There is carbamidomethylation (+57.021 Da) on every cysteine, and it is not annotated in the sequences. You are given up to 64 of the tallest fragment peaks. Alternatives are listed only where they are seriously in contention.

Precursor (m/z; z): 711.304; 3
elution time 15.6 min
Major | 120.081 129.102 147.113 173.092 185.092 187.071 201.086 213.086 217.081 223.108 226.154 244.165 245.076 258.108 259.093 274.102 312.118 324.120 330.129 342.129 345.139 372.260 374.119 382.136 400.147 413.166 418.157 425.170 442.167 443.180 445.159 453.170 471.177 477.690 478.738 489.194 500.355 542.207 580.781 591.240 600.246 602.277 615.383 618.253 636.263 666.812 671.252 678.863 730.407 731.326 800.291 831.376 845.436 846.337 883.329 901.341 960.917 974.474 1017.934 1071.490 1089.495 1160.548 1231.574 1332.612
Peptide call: PDEEAEETAADEDDDKKPK [strong]
Mods: none; Formula: C86H134N22O41; Theoretical neutral mass: 2130.9077 Da; Share of listed intensity explained: 72%; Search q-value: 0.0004; Measured neutral mass: 2130.890 Da; Peptide ends: one end was not made by the enzyme; Order taken from the database: none
Fragment matches: 129.102 [y1-H2O+] | 147.113 [y1+] | 173.092 [internal TA] | 185.092 [a2+] | 187.071 [internal AD] | 201.086 [internal EA] | 213.086 [b2+] | 217.081 [internal DE-CO] | 226.154 [y2-H2O+] | 244.165 [y2+] | 245.076 [internal DE] | 258.108 [internal AAD] | 259.093 [internal EE] | 312.118 [internal EEA-H2O] | 324.120 [b3-H2O+] | 330.129 [internal EEA] | 342.129 [b3+] | 372.260 [y3+] | 374.119 [internal DEE] | 443.180 [a4+] | 471.177 [b4+] | 478.738 [y8-H2O++] | 500.355 [y4+] | 542.207 [b5+] | 580.781 [y10++] | 615.383 [y5+] | 666.812 [y12++] | 671.252 [b6+] | 730.407 [y6+] | 800.291 [b7+] | 831.376 [y15++] | 845.436 [y7+] | 883.329 [b8-H2O+] | 901.341 [b8+] | 974.474 [y8+] | 1017.934 [y18++] | 1071.490 [y9-H2O+] | 1089.495 [y9+] | 1160.548 [y10+] | 1231.574 [y11+] | 1332.612 [y12+]

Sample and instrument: Proteins were digested with trypsin. Run on Q Exactive, fragmented with HCD.